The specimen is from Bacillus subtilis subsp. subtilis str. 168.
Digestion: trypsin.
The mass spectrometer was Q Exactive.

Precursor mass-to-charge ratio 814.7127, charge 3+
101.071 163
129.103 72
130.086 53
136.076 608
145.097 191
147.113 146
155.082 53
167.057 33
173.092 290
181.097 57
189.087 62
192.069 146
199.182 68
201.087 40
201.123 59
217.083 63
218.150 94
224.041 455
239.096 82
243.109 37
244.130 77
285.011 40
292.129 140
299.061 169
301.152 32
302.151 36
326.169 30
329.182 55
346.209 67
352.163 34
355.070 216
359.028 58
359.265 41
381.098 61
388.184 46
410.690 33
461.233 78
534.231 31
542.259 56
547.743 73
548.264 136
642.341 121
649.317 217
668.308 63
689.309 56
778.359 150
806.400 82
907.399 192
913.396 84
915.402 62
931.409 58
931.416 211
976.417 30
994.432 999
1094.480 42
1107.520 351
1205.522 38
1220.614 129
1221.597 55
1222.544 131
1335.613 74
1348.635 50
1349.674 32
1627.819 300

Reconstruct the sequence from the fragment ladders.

The precursor is at m/z 814.7127, its charge is 3+, and its neutral mass is 2441.116 Da.

Start at 19.018 (water plus a proton) and follow the y series from the C-terminus:
y1 147.113: +128.095 = K
y2 218.150: +71.037 = A
y3 346.209: +128.059 = Q
y4 461.233: +115.024 = D
y5 548.264: +87.031 = S
y6 649.317: +101.053 = T
y7 778.359: +129.042 = E
y8 907.399: +129.040 = E
y9 994.432: +87.033 = S
y10 1107.520: +113.088 = L/I
y11 1220.614: +113.094 = L/I
Last y -> MH+ (whole peptide): 1221.51 = a gap, not read here

b series | from N-terminus | start H+ (1.007):
b2 173.092: +172.085 = perhaps A + T (order unknown)
b3 244.130: +71.038 = A
b4 301.152: +57.022 = G
b5 388.184: +87.032 = S
b 689.309: +301.125 = perhaps D + W (order unknown)
b 931.409: +242.100 = perhaps N + Q (order unknown)
b 1094.480: +163.071 = Y
b 1222.544: +128.064 = Q
b 1335.613: +113.069 = L/I

The steps fix {172.085}AGS{301.125}{242.100}YQLLSEETSDQAK, where a mass stands for residues that they leave open. L = Leu or Ile.

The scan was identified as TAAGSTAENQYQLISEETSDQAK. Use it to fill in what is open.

172.085 Da is TA, whose residues add up to 172.085.
301.125 Da is TAE, whose residues add up to 301.127.
242.100 Da is NQ, whose residues add up to 242.102.
Peptide mass: 2441.119 Da (calculated).

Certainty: high
Peak assignments: 101.071 (imm(Q)), 129.103 (y1-H2O), 130.086 (y1-NH3), 136.076 (imm(Y)), 145.097 (a2), 147.113 (y1), 155.082 (b2-H2O), 173.092 (b2), 189.087 (ST internal), 201.087 (AE internal), 201.123 (y2-NH3), 217.083 (SE internal), 218.150 (y2), 243.109 (NQ internal), 244.130 (b3), 292.129 (QY internal), 301.152 (b4), 329.182 (y3-NH3), 346.209 (y3), 388.184 (b5), 461.233 (y4), 534.231 (NQYQ internal), 542.259 (b7-H2O), 548.264 (y5), 649.317 (y6), 689.309 (b8), 778.359 (y7), 907.399 (y8), 913.396 (b10-H2O), 931.409 (b10), 976.417 (y9-H2O), 994.432 (y9), 1094.480 (b11), 1107.520 (y10), 1205.522 (b12-NH3), 1220.614 (y11), 1222.544 (b12), 1335.613 (b13)